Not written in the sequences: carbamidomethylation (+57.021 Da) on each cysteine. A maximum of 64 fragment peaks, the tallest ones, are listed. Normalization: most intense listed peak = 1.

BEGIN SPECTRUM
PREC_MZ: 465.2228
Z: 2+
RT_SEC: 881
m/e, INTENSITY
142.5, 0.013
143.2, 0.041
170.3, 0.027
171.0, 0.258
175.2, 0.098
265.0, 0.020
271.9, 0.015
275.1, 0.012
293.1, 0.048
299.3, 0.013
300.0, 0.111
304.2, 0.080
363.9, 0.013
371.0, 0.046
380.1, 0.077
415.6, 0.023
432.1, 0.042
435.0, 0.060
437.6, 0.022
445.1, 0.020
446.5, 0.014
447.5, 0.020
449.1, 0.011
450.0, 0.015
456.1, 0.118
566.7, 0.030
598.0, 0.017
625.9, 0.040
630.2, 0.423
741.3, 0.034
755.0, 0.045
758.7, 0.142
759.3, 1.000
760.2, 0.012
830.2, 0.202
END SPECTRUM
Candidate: VAEYYER
Probability correct: 0.99
Theoretical neutral mass: 928.4290 Da
Bonds covered: 5 of 6
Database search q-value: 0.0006
Species: Trichococcus patagoniensis
Measured neutral mass: 928.431 Da
Assignments: 143.2 a2, 171.0 b2, 175.2 y1, 300.0 b3, 304.2 y2, 380.1 y5^2, 415.6 y6^2, 445.1 b4-18, 456.1 parent-18^2, 630.2 y4, 741.3 y5-18, 759.3 y5, 760.2 y5 13C, 830.2 y6

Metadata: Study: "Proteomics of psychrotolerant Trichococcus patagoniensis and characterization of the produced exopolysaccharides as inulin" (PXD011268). Species of origin: Trichococcus patagoniensis. The sample: strain: DSM 18806T; material: cells; treatment: growth at 30 °C; extract: French press lysate, in-gel tryptic digest; fraction: gel slice a. Cleavage enzyme: trypsin. Note that the data were acquired on LTQ Orbitrap with CID fragmentation. Low-resolution MS/MS; allow 0.5 m/z on fragment masses.